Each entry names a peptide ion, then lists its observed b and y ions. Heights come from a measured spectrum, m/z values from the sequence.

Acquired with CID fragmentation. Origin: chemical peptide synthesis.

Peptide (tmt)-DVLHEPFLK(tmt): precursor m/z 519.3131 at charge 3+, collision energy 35
245.184 110 y2^2
318.718 40 y3^2
345.197 20 b1
347.708 549 b4^2
367.244 979 y4^2
376.276 330 y1
412.229 999 b5^2
431.765 50 y5^2
444.266 30 b2
460.756 180 b6^2
489.360 370 y2
500.295 40 y6^2
534.290 150 b7^2
556.837 20 y7^2
557.350 260 b3
590.832 70 b8^2
606.371 30 y8^2
636.428 150 y3
694.409 220 b4
733.481 869 y4
823.451 529 b5
862.524 40 y5

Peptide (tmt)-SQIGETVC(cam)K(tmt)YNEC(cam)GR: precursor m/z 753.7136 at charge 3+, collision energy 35
317.202 155 b1
392.171 377 y3
445.261 400 b2
521.214 89 y4
558.345 311 b3
578.293 67 y7^2
615.366 178 b4
635.257 178 y5
658.308 266 y8^2
707.842 111 y9^2
731.410 333 b9^2
758.366 111 y10^2
798.320 333 y6
812.942 222 b10^2
822.887 89 y11^2
845.457 266 b6
851.398 666 y12^2
869.964 555 b11^2
907.940 511 y13^2
934.485 999 b12^2
944.525 155 b7
971.969 222 y14^2
1014.500 155 b13^2
1043.011 666 b14^2
1104.556 67 b8
1155.578 67 y7
1315.608 111 y8
1515.725 22 y10
1701.789 22 y12

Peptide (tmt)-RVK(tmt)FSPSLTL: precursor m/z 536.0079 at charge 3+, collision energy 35
233.150 143 y2
386.271 26 b1
421.802 13 b3^2
495.337 65 b4^2
587.379 13 b6^2
610.876 13 y9^2
617.350 78 y6
630.895 649 b7^2
687.437 999 b8^2
737.961 545 b9^2

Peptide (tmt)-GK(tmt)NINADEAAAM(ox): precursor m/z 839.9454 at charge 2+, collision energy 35
528.832 20 b6^2
586.345 430 b7^2
650.867 180 b8^2
686.385 290 b9^2
721.904 649 b10^2
757.422 739 b11^2
808.314 999 y8
985.620 10 b5
1056.657 10 b6
1171.684 50 b7
1300.726 20 b8
1371.763 20 b9
1442.800 20 b10

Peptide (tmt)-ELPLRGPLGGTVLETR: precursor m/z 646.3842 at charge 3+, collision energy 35
276.167 230 y2
359.213 60 b1
405.209 10 y3
419.771 80 b5^2
448.282 20 b6^2
472.297 80 b2
473.272 10 y9^2
518.293 10 y4
553.350 20 b8^2
569.350 10 b3
581.861 20 b9^2
610.372 20 b10^2
617.362 20 y5
628.359 10 y12^2
660.896 80 b11^2
682.434 30 b4
710.430 190 b12^2
718.409 10 y6
733.428 60 y14^2
766.972 250 b13^2
775.431 30 y7
789.970 120 y15^2
831.493 999 b14^2
832.452 290 y8
882.017 40 b15^2
945.536 20 y9
1042.589 20 y10
1099.611 50 y11

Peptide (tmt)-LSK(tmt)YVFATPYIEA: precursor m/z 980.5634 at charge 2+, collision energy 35
332.182 20 y3
343.254 30 b1
592.298 160 y5
598.876 80 b6^2
634.394 120 b7^2
684.918 380 b8^2
693.345 50 y6
733.445 50 b9^2
764.383 40 y7
765.924 20 y11^2
787.544 30 b3
809.440 10 y12^2
814.976 579 b10^2
871.518 460 b11^2
911.451 80 y8
936.040 999 b12^2
950.608 250 b4
1010.519 20 y9
1049.676 90 b5
1173.583 20 y10
1196.744 90 b6
1267.781 150 b7
1368.829 370 b8
1617.873 20 y12
1628.945 20 b10
1742.029 10 b11

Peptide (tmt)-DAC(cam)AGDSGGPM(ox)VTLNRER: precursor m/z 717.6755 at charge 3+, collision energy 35
666.838 636 y12^2
819.350 999 b6
903.915 91 y17^2
988.954 182 b17^2
1020.425 91 b9

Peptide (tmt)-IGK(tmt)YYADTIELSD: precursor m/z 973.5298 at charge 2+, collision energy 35
343.254 10 b1
577.852 40 b6^2
635.366 450 b7^2
677.335 20 y6
685.890 220 b8^2
742.432 210 b9^2
757.534 20 b3
792.362 50 y7
806.953 999 b10^2
863.399 450 y8
907.011 180 b12^2
920.597 30 b4
1083.660 30 b5
1154.697 20 b6
1269.724 40 b7
1370.772 20 b8
1483.856 20 b9
1603.805 10 y12

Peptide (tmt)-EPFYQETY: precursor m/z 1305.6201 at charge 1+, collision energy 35
456.266 30 b2
540.230 20 y4
603.334 210 b3
703.293 30 y5
766.397 599 b4
894.456 619 b5
947.415 859 y7
1023.498 999 b6
1124.546 869 b7